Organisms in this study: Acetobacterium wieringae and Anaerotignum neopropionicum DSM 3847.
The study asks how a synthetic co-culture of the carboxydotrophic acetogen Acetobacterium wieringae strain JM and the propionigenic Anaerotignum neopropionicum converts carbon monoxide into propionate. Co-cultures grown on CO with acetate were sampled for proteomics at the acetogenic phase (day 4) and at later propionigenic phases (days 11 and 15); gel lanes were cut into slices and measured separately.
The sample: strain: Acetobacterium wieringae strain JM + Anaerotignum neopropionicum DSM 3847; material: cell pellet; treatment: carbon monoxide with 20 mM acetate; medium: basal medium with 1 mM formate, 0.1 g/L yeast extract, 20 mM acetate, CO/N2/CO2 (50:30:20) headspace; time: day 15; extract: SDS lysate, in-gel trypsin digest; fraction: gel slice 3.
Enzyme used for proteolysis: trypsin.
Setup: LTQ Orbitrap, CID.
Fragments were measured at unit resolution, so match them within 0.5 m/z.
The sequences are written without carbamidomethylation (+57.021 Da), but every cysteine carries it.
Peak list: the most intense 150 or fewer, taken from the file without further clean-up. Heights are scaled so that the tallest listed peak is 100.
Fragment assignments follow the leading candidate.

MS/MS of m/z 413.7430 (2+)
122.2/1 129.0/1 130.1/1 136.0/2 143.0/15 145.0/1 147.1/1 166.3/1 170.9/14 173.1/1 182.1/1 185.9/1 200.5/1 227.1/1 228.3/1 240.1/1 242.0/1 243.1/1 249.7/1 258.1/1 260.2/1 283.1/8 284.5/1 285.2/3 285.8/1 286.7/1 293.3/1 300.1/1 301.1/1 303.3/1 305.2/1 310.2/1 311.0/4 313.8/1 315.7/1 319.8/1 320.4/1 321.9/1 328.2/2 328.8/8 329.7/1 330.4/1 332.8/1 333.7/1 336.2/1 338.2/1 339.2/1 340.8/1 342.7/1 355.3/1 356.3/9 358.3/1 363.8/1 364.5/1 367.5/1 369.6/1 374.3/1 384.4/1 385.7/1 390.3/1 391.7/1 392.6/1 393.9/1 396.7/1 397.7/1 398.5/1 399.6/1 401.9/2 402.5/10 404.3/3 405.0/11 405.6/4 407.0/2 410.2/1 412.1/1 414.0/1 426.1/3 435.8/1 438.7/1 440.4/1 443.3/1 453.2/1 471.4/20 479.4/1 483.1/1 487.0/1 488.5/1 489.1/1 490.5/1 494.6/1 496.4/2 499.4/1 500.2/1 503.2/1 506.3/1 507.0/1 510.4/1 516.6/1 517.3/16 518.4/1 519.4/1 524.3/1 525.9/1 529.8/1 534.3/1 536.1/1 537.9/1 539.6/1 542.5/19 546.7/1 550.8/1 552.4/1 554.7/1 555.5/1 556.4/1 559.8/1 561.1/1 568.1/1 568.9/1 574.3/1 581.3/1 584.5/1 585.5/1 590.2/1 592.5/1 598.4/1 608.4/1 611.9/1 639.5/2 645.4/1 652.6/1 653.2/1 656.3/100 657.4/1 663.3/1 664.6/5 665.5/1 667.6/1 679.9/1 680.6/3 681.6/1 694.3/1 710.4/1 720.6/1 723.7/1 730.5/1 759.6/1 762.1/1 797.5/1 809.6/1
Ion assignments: y5 = 471.4, y6 +A = 542.5, y7 +N = 656.3, y7^2+ = 328.8, b2 +GI = 170.9, b3 +N = 285.2, b4 +A = 356.3, b8 = 680.6, y7-NH3 = 639.5, a2 = 143.0, a4 = 328.2, parent-H2O^2+ = 405.0, y7 M+1 = 657.4, b8 M+1 = 681.6
Possible peptides: {"GINAPGGIK": "very strong, 98%"}
Formula: C36H63N11O11
Theoretical neutral mass: 825.4709 Da
Error: +0.7 ppm
Matched intensity: 67%
Bond coverage: 4 of 8
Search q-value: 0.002